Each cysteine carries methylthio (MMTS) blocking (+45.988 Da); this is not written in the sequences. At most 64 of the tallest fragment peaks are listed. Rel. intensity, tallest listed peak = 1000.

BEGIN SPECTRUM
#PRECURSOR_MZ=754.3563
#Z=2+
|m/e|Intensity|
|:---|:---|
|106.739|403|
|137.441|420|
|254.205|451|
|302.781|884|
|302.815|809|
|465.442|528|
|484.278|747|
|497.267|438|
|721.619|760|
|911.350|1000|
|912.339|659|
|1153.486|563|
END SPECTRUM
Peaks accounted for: b4 at 484.278; y7 at 911.350; y9 at 1153.486
Candidate: LLQEIVDQCMNR [good, 90%]
Calculated mass: 1506.6993 Da | Mass error: -0.8 ppm | Cleavages seen: 3 of 11 | Protein match: Serine palmitoyltransferase 1 (SPTLC1, O15269) | Location: 411-422

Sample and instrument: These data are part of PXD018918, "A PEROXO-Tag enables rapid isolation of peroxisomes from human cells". Derived from Homo sapiens. The sample: strain: HEK293T; material: whole-cell lysate; extract: none (whole-cell digest); pool: Control-PEROXO and HA-PEROXO cells combined, high pH fractionated. Digestion protease: trypsin. Acquisition instrument: Q Exactive HF-X.